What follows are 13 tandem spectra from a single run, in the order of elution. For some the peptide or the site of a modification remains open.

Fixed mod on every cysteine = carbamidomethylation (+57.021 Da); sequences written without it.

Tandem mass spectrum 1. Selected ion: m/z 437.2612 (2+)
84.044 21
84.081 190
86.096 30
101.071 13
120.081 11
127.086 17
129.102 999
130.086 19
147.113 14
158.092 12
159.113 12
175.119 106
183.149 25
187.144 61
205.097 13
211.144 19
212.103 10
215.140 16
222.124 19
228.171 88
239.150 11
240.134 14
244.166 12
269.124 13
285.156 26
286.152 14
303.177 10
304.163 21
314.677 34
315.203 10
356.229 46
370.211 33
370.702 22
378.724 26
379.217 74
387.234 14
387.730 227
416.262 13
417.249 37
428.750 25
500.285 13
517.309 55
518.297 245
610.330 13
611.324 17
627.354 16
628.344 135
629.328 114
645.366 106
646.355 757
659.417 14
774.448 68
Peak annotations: imm(Q-NH3) at 84.04, imm(K-NH3) at 84.08, imm(L/I) at 86.10, imm(Q) at 101.07, y1-NH3 at 158.09, y1 at 175.12, TL-CO internal at 187.14, b2-NH3 at 211.14, TL internal at 215.14, b2 at 228.17, y2-H2O at 286.15, y2 at 304.16, y5-H2O++ at 314.68, b3 at 356.23, y6-H2O++ at 378.72, y6-NH3++ at 379.22, y6++ at 387.73, y3 at 417.25, prec-NH3++ at 428.75, y4-H2O at 500.29, y4 at 518.30, y5-H2O at 628.34, y5-NH3 at 629.33, y5 at 646.36, y6 at 774.45
Best hit: VKQTLQ[+0.9840]R (probable)
Monoisotopic mass: 872.5080 Da | Precursor error: -0.1 ppm | Bonds covered: 6 of 6 | Neutral mass: 872.508 Da | Order taken from the database: none

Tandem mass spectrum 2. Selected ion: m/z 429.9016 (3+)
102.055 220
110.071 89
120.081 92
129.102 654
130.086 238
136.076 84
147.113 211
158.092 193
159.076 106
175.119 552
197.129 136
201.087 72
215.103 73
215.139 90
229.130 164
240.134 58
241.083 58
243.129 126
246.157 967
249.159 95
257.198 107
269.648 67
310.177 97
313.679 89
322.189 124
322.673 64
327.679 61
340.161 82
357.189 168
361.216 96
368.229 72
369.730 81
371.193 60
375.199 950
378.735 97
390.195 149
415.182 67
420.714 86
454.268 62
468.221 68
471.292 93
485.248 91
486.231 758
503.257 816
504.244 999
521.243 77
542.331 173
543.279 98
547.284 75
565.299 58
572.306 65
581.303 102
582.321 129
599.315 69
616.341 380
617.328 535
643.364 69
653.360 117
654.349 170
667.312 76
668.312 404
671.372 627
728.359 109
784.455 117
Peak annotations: imm(E) at 102.06, b2++ at 129.10, y1-NH3 at 158.09, y1 at 175.12, AE internal at 201.09, VD internal at 215.10, y2-NH3 at 229.13, y2 at 246.16, b2 at 257.20, b6-NH3++ at 327.68, y3-H2O at 357.19, y3 at 375.20, VDAE internal at 415.18, b4-NH3 at 454.27, b4 at 471.29, y4-H2O at 486.23, y4 at 504.24, b5 at 542.33, y5-H2O at 599.32, y5 at 617.33, b6-H2O at 653.36, b6-NH3 at 654.35, b6 at 671.37, y6-H2O at 728.36, b7 at 784.46
Best hit: KKVDAELQ[+0.9840]EAR (probable)
Monoisotopic mass: 1286.6830 Da | Precursor error: -0.0 ppm | Bonds covered: 8 of 10 | Protein match: ATP synthase subunit b', chloroplastic (KIW84_020201, A0A9D5B718) | Neutral mass: 1286.683 Da | Order taken from the database: V3-D4

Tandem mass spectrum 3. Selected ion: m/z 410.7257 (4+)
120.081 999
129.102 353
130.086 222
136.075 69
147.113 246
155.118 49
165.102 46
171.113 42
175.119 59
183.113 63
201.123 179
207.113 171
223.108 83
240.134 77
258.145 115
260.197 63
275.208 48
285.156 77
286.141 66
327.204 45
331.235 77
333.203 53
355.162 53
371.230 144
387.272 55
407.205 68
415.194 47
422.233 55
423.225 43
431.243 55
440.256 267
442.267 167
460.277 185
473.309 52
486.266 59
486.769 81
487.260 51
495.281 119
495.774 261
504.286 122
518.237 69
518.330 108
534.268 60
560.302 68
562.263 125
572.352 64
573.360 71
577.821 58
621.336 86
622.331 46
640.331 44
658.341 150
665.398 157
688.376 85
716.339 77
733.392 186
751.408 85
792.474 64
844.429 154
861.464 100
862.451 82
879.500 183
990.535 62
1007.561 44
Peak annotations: imm(F) at 120.08, y1-H2O at 129.10, y1-NH3 at 130.09, imm(Y) at 136.08, y1 at 147.11, b2 at 171.11, LS-H2O internal at 183.11, LS internal at 201.12, a3 at 258.15, y2 at 275.21, b3 at 286.14, PTK internal at 327.20, SYR internal at 407.21, y7++ at 440.26, y4 at 473.31, y8-H2O++ at 495.28, y8-NH3++ at 495.77, y8++ at 504.29, y9++ at 577.82, y10++ at 621.34, y6 at 792.47, y7 at 879.50, y8-NH3 at 990.54, y8 at 1007.56
Best hit: IGN[+0.9840]LSFQSYRPTKK (probable)
Monoisotopic mass: 1638.8730 Da | Precursor error: +0.4 ppm | Bonds covered: 10 of 13 | Protein match: Cytochrome f (petA, P00155) | Neutral mass: 1638.874 Da | Order taken from the database: I1-G2, Y9-R10, P11-T12

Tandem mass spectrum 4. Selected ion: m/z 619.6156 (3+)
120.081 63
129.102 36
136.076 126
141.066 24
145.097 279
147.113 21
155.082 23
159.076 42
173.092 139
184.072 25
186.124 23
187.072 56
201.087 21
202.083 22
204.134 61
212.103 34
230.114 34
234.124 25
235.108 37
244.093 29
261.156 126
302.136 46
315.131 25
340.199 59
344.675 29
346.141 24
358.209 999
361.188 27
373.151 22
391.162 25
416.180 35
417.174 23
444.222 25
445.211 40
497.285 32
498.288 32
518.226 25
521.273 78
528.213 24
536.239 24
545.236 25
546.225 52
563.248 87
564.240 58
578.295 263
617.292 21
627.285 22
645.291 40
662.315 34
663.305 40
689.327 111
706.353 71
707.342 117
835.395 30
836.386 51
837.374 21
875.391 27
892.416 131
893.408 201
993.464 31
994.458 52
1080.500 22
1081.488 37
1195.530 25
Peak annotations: imm(F) at 120.08, y1-H2O at 129.10, imm(Y) at 136.08, TG-H2O internal at 141.07, a2 at 145.10, y1 at 147.11, b2-H2O at 155.08, TG internal at 159.08, b2 at 173.09, y2-H2O at 186.12, GE internal at 187.07, AE internal at 201.09, y2 at 204.13, PGG internal at 212.10, EN internal at 244.09, y3 at 261.16, b3 at 302.14, AEN internal at 315.13, y4-H2O at 340.20, y4 at 358.21, NFV internal at 361.19, ENF-H2O internal at 373.15, ENF internal at 391.16, b4 at 416.18, y5 at 521.27, b5-H2O at 545.24, b5-NH3 at 546.23, b5 at 563.25, y6 at 578.30, b6-NH3 at 645.29, b6 at 662.32, y7-NH3 at 689.33, y7 at 706.35, y8 at 835.40, y9-NH3 at 875.39, y9 at 892.42, y10 at 993.46, y11 at 1080.50, y12 at 1195.53
Best hit: TAENFVN[+0.9840]STGEQGYPGGK (likely) / TAENFVNSTGEQ[+0.9840]GYPGGK (unlikely)
These differ only in where the modification sits.
Neutral mass: 1855.825 Da

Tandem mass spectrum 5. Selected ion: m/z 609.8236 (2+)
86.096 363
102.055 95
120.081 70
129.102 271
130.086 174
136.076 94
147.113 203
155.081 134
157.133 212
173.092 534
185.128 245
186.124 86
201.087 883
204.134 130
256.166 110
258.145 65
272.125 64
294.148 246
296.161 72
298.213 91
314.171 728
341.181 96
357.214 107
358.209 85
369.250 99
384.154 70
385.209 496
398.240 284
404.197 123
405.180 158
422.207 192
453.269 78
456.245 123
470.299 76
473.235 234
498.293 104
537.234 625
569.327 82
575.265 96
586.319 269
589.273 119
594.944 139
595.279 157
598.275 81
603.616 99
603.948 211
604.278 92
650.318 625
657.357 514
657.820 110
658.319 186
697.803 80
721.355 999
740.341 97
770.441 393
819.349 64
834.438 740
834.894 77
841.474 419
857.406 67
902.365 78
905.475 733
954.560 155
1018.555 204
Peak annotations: imm(L/I) at 86.10, imm(E) at 102.06, y1-H2O at 129.10, y1-NH3 at 130.09, y1 at 147.11, IA-CO internal at 157.13, a2 at 173.09, IA internal at 185.13, b2 at 201.09, ALA internal at 256.17, y2 at 294.15, b3-H2O at 296.16, IAL internal at 298.21, b3 at 314.17, a4 at 357.21, y3-CH4SO at 358.21, IALA internal at 369.25, b4 at 385.21, y3-H2O at 404.20, y3-NH3 at 405.18, y3 at 422.21, a5 at 470.30, y4-CH4SO at 473.24, b5 at 498.29, y4 at 537.23, b6 at 569.33, y5-CH4SO at 586.32, y5 at 650.32, y6-CH4SO at 657.36, y6 at 721.36, y7-CH4SO at 770.44, y7 at 834.44, y8-CH4SO at 841.47, y8 at 905.48, y9-CH4SO at 954.56, y9 at 1018.56
Best hit: AEIALALN[+0.9840]QM[+15.9949]K (confident)
Monoisotopic mass: 1217.6326 Da | Precursor error: +0.1 ppm | Bonds covered: 9 of 10 | Protein match: ATP synthase subunit b', chloroplastic (KIW84_020201, A0A9D5B718) | Neutral mass: 1217.633 Da | Order taken from the database: A1-E2

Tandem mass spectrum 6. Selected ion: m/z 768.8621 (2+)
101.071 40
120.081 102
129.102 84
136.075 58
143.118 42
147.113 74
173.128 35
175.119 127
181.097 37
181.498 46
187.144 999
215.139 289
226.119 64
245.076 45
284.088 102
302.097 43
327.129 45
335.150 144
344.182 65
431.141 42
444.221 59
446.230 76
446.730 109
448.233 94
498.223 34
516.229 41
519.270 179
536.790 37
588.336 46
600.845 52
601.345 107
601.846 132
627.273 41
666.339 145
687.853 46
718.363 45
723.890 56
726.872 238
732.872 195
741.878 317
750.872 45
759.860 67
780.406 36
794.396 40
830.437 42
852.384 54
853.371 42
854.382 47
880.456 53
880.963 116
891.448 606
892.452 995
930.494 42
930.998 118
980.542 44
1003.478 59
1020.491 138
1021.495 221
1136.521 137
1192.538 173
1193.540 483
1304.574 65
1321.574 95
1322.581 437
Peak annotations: imm(Q) at 101.07, imm(F) at 120.08, y1 at 175.12, a2 at 187.14, b2 at 215.14, PQ internal at 226.12, DE internal at 245.08, EGD-H2O internal at 284.09, EGD internal at 302.10, y2 at 335.15, b3 at 344.18, EGDE internal at 431.14, PQFA internal at 444.22, y7++ at 446.23, y7++ isotope at 446.73, y3 at 448.23, b5-H2O at 498.22, b5 at 516.23, y4 at 519.27, y5 at 666.34, y6 at 794.40, y7 at 891.45, y7 isotope at 892.45, y8 at 1020.49, y8 isotope at 1021.50, y10 at 1192.54, y10 isotope at 1193.54, y11 at 1321.57, y11 isotope at 1322.58
Best hit: TLEGDEPQFALCR isolated at M+1 (confident)
Monoisotopic mass: 1534.7086 Da | Bonds covered: 10 of 12 | Protein match: DUF7880 domain-containing protein (KIW84_051205, A0A9D4WKL1) | Neutral mass: 1535.710 Da (M+1 peak) | Order taken from the database: T1-L2, G4-D5

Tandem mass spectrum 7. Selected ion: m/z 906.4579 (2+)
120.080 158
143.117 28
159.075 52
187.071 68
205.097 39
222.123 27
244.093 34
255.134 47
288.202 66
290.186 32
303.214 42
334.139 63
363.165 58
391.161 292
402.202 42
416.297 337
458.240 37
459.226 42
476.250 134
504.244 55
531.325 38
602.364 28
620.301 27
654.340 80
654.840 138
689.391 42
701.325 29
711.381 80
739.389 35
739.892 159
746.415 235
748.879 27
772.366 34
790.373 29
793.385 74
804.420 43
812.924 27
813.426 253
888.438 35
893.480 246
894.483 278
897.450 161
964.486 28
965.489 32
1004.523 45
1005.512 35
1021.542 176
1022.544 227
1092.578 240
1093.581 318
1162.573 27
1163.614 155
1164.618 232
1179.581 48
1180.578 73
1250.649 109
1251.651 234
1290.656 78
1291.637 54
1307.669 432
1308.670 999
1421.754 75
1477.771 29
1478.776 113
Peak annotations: imm(F) at 120.08, a2 at 159.08, b2 at 187.07, FG internal at 205.10, y2 at 303.21, b3 at 334.14, a4 at 363.17, b4 at 391.16, y3 at 416.30, a5 at 476.25, b5 at 504.24, y4 at 531.33, y5 at 602.36, y13++ at 654.34, y13++ isotope at 654.84, y6 at 689.39, b8-H2O at 701.33, y15++ at 739.39, y15++ isotope at 739.89, y7 at 746.42, b9-H2O at 772.37, b9 at 790.37, y16-NH3++ at 804.42, y16++ at 812.92, y16++ isotope at 813.43, y8 at 893.48, y8 isotope at 894.48, prec-NH3++ at 897.45, y9-NH3 at 1004.52, y9 at 1021.54, y9 isotope at 1022.54, y10 at 1092.58, y10 isotope at 1093.58, y11 at 1163.61, y11 isotope at 1164.62, y12 at 1250.65, y12 isotope at 1251.65, y13 at 1307.67, y13 isotope at 1308.67, y15 at 1477.77, y15 isotope at 1478.78
Best hit: GEFGIGSAAQFGSADLRK isolated at M+1 (confident)
Monoisotopic mass: 1809.9010 Da | Bonds covered: 15 of 17 | Protein match: Thylakoid lumenal protein TL20.3, chloroplastic (KIW84_025236, A0A9D4YLC0) | Neutral mass: 1810.901 Da (M+1 peak) | Order taken from the database: G1-E2, R17-K18

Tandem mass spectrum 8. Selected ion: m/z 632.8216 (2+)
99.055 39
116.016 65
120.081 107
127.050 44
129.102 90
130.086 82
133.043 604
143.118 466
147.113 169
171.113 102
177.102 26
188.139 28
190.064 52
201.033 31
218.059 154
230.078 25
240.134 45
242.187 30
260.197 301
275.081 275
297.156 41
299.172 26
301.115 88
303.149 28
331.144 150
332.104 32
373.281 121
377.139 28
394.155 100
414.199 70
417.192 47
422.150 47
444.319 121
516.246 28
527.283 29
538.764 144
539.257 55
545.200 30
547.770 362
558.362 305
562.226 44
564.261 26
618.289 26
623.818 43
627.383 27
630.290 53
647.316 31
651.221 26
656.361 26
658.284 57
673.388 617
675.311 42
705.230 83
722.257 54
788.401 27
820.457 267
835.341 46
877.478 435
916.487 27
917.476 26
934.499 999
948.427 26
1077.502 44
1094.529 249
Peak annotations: imm(F) at 120.08, y1-H2O at 129.10, y1-NH3 at 130.09, imm(C(cam)) at 133.04, a2 at 143.12, y1 at 147.11, b2 at 171.11, CG-CO internal at 190.06, CG internal at 218.06, N[+0.9840]N internal at 230.08, y2-H2O at 242.19, y2 at 260.20, CGG internal at 275.08, NAI internal at 299.17, N[+0.9840]NA internal at 301.12, a3 at 303.15, b3 at 331.14, y3 at 373.28, N[+0.9840]NAI internal at 414.20, CGGF internal at 422.15, y4 at 444.32, y10-NH3++ at 539.26, y10++ at 547.77, y5 at 558.36, prec-H2O++ at 623.82, y6-NH3 at 656.36, y6 at 673.39, y7 at 820.46, y8 at 877.48, y9-NH3 at 917.48, y9 at 934.50, y10-NH3 at 1077.50, y10 at 1094.53
Best hit: GLCGGFN[+0.9840]NAILK (probable)
Monoisotopic mass: 1263.6282 Da | Precursor error: +0.4 ppm | Bonds covered: 10 of 11 | Neutral mass: 1263.629 Da | Order taken from the database: G1-L2

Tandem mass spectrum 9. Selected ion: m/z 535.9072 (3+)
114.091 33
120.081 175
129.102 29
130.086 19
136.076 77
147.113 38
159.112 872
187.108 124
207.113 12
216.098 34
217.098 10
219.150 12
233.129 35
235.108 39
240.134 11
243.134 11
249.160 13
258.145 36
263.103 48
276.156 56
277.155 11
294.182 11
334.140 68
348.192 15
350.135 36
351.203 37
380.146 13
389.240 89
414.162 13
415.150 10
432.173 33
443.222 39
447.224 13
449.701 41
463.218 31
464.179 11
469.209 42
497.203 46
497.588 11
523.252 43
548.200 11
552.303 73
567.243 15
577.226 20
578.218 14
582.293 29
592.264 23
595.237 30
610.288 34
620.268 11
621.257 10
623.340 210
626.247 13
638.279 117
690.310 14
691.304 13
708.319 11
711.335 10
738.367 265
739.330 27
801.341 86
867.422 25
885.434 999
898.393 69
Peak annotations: imm(F) at 120.08, y1-H2O at 129.10, y1-NH3 at 130.09, imm(Y) at 136.08, y1 at 147.11, b2 at 216.10, y2-NH3 at 277.16, y2 at 294.18, y3 at 351.20, TDY internal at 380.15, b4-H2O at 414.16, b4-NH3 at 415.15, b4 at 432.17, y8++ at 449.70, y5 at 523.25, PYN[+0.9840]GD internal at 548.20, a5 at 567.24, b5-H2O at 577.23, b5 at 595.24, y6-H2O at 620.27, y6-NH3 at 621.26, y6 at 638.28, b6-H2O at 690.31, b6 at 708.32, y7 at 801.34, y8 at 898.39
Best hit: TNTDYLPYN[+0.9840]GDGFK (confident)
Monoisotopic mass: 1604.6995 Da | Precursor error: +0.2 ppm | Bonds covered: 10 of 13 | Neutral mass: 1604.700 Da | Order taken from the database: T1-N2, T3-D4, G10-D11

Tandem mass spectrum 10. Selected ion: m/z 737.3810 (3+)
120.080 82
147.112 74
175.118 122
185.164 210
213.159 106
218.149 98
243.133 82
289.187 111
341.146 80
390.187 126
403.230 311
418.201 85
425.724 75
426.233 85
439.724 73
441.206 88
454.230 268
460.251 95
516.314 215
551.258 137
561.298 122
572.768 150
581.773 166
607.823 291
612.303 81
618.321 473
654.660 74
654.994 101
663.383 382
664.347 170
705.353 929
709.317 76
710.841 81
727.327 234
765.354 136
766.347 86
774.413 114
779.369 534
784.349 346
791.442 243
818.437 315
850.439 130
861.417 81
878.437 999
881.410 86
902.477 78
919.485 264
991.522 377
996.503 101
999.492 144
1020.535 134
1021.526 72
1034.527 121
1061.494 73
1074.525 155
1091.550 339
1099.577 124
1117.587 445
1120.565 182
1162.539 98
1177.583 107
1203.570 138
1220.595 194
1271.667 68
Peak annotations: y1 at 175.12, a2 at 185.16, b2 at 213.16, PN[+0.9840]GA internal at 341.15, y3 at 403.23, PN[+0.9840]GAI internal at 454.23, y4 at 460.25, y5 at 561.30, y12++ at 607.82, y6 at 618.32, y7 at 705.35, y8 at 818.44, y9 at 919.49, b11 at 996.50, y21++ at 999.49, y10 at 1020.54, y11-H2O at 1099.58, y11 at 1117.59, y13 at 1271.67
Best hit: VLPN[+0.9840]GAISADGPPTTLSGTGIDR (probable)
Monoisotopic mass: 2209.1226 Da | Precursor error: -0.7 ppm | Bonds covered: 13 of 22 | Neutral mass: 2209.121 Da | Order taken from the database: V1-L2, P3-D10, I21-D22

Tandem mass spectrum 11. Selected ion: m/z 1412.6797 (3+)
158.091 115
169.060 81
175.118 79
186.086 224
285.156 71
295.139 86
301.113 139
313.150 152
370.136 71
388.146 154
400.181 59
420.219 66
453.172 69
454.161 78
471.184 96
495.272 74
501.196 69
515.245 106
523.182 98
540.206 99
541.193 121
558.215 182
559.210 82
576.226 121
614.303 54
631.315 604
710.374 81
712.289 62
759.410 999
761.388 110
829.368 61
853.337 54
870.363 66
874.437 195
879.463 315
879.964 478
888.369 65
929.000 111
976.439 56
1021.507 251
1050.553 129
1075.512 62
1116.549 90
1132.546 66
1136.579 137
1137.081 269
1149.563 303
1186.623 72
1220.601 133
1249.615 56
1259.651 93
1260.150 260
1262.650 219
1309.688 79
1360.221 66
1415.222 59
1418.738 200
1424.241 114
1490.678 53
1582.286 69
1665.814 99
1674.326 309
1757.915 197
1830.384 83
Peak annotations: a2 at 158.09, b2-NH3 at 169.06, y1 at 175.12, b2 at 186.09, PTN-H2O internal at 295.14, b3 at 301.11, PTN internal at 313.15, b4-H2O at 370.14, b4 at 388.15, SPTN internal at 400.18, y4 at 420.22, b5-H2O at 471.18, PSSND internal at 501.20, b6-H2O at 558.22, b6 at 576.23, y6 at 631.32, y7 at 759.41, b9-H2O at 870.36, y8 at 874.44, y16++ at 879.46, y16++ isotope at 879.96, b9 at 888.37, y17++ at 929.00, y9 at 1021.51, y19++ at 1050.55, y10-NH3 at 1132.55, y21++ at 1136.58, y21++ isotope at 1137.08, y10 at 1149.56, y23++ at 1259.65, y23++ isotope at 1260.15, y11 at 1262.65, y26-H2O++ at 1415.22, y13 at 1418.74, y26++ at 1424.24, y29++ at 1582.29, y31-NH3++ at 1665.81, y31++ at 1674.33, y16 at 1757.92, y34++ at 1830.38
Best hit: NADSTSPTNPSSNDQ[+0.9840]TVFVGDKDVPLEGVIQFDKPNSSAR isolated at M+1 (possible) / NADSTSPTNPSSN[+0.9840]DQTVFVGDKDVPLEGVIQFDKPNSSAR isolated at M+1 (unlikely) / NADSTSPTNPSSNDQTVFVGDKDVPLEGVIQFDKPNSSAR isolated at M+2 (unlikely)
The extra dalton could be deamidation or an isotope peak.
Protein match: Transmembrane protein (KIW84_060497, A0A9D4W0B2) | Neutral mass: 4235.017 Da (M+1 peak)

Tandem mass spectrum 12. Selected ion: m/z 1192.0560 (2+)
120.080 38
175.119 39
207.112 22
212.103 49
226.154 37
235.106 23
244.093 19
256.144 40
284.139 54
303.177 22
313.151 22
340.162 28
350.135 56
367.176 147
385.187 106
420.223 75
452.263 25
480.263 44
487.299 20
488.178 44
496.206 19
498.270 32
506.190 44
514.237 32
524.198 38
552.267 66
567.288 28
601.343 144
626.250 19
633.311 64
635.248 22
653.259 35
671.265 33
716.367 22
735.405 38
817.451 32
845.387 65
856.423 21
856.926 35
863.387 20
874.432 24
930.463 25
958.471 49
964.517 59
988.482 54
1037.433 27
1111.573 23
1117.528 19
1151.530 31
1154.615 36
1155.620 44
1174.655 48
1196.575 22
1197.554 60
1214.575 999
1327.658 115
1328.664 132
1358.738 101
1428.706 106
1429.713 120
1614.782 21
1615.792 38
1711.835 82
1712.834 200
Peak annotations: imm(F) at 120.08, y1 at 175.12, SF-CO internal at 207.11, SF internal at 235.11, b3-H2O at 244.09, PW-CO internal at 256.14, PW internal at 284.14, y2 at 303.18, SFD internal at 350.14, PWT-H2O internal at 367.18, PWT internal at 385.19, y4 at 487.30, a5 at 496.21, PWTI internal at 498.27, b5-H2O at 506.19, b5 at 524.20, y5 at 601.34, b6-H2O at 653.26, b6 at 671.27, y6 at 716.37, y15++ at 856.42, y15++ isotope at 856.93, y8 at 874.43, y9 at 988.48, b9-H2O at 1037.43, y10 at 1117.53, y11-H2O at 1196.58, y11-NH3 at 1197.55, y11 at 1214.58, y12 at 1327.66, y12 isotope at 1328.66, y13 at 1428.71, y13 isotope at 1429.71, y14 at 1614.78, y14 isotope at 1615.79, y15 at 1711.84, y15 isotope at 1712.83
Best hit: SSSFDFPWTIPENSADNAIQR isolated at M+1 (confident)
Monoisotopic mass: 2381.0924 Da | Bonds covered: 14 of 20 | Protein match: Thylakoid lumenal 17.9 kDa protein, chloroplastic (KIW84_051717, A0A9D5AB14) | Neutral mass: 2382.097 Da (M+1 peak) | Order taken from the database: S1-D5, S14-A15, A18-I19

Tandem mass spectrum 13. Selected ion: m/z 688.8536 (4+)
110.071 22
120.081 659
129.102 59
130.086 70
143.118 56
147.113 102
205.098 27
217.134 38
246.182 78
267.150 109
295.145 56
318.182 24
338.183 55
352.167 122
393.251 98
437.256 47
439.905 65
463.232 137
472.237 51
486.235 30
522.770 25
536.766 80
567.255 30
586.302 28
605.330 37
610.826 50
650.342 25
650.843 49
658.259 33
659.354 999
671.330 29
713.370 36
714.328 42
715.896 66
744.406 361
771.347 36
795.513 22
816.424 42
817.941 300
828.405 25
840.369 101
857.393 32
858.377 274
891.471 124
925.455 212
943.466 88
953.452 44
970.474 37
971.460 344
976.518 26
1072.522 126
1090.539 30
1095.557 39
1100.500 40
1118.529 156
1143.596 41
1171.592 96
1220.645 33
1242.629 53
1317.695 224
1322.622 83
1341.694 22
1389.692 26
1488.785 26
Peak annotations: imm(H) at 110.07, imm(F) at 120.08, y1-H2O at 129.10, y1-NH3 at 130.09, y1 at 147.11, FG internal at 205.10, y2 at 246.18, FF-CO internal at 267.15, FF internal at 295.15, GLF internal at 318.18, b3 at 338.18, FFG internal at 352.17, y3 at 393.25, y11+++ at 439.91, b9++ at 486.24, b5 at 567.26, y5 at 605.33, y10++ at 610.83, y11-H2O++ at 650.34, y11-NH3++ at 650.84, y11++ at 659.35, PFTRPN internal at 713.37, b6 at 714.33, y12++ at 715.90, y13++ at 744.41, y7 at 816.42, y14++ at 817.94, b8-H2O at 840.37, b8 at 858.38, y15++ at 891.47, a9 at 943.47, b9-H2O at 953.45, b9 at 971.46, a10 at 1090.54, b10 at 1118.53, y10 at 1220.65, y11 at 1317.70, b12 at 1322.62
Best hit: TVHNN[+0.9840]FSGLFFGIPFTRPNPDFVK (possible) / TVHN[+0.9840]NFSGLFFGIPFTRPNPDFVK (possible)
These differ only in where the modification sits.
Protein match: Rhodanese-like domain-containing protein 9 (KIW84_032379, A0A9D5AYL7) | Neutral mass: 2751.385 Da

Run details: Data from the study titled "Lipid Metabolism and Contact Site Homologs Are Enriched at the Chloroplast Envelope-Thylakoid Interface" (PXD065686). Sample species: Lathyrus oleraceus. The sample: material: chloroplast membrane fraction; extract: sucrose gradient membrane fraction, in-gel tryptic digest. Proteins were cut into peptides with trypsin. Note that the instrument was Orbitrap Eclipse.